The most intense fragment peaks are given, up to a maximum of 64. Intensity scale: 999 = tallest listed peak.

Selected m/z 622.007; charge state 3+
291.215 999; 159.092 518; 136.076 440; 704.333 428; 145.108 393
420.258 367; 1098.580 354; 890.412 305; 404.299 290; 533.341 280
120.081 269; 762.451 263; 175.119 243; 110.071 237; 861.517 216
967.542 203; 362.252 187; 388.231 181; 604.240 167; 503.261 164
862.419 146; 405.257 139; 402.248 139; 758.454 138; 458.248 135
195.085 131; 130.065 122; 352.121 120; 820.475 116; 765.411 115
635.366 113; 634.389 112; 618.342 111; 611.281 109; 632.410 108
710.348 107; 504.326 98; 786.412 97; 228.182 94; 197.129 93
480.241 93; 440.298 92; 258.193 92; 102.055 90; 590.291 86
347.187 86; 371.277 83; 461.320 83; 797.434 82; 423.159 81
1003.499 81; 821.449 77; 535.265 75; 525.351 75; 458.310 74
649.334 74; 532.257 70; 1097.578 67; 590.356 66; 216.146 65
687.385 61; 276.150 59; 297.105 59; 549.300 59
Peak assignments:
| m/z | ion |
|---|---|
| 291.215 | y1 |
| 420.258 | y2 |
| 533.341 | y3 |
| 634.389 | y4 |
| 762.451 | y6 |
| 861.517 | y7 |
| 388.231 | b3 |
| 503.261 | b4 |
| 590.291 | b5 |
| 704.333 | b6 |
| 890.412 | b7 |
| 1003.499 | b8 |
| 402.248 | y2-H2O |
| 862.419 | a7 |
| 102.055 | imm. E |
| 159.092 | imm. W |
| 145.108 | intact tag |
Possible peptides:
1. [iTRAQ4plex]-GSVN[Deamidated]SNWIVGATLEK[iTRAQ4plex] (confidence 99%)
Formula: C77[13C]6H134N20[15N]2O26
Calculated monoisotopic mass: 1862.9982 Da
Explained intensity: 45%
Bonds covered: 11 of 14
From protein: Mitochondrial import receptor subunit TOM40 homolog (Tomm40, Q9QYA2)
Species: Mus musculus

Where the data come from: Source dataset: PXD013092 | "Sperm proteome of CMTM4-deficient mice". Organism of origin: Mus musculus. Conditions of this sample: material: sperm; itraq mix: Cmtm4 knockout and wild type. Protease: trypsin. Mass spectrometer used: Q Exactive.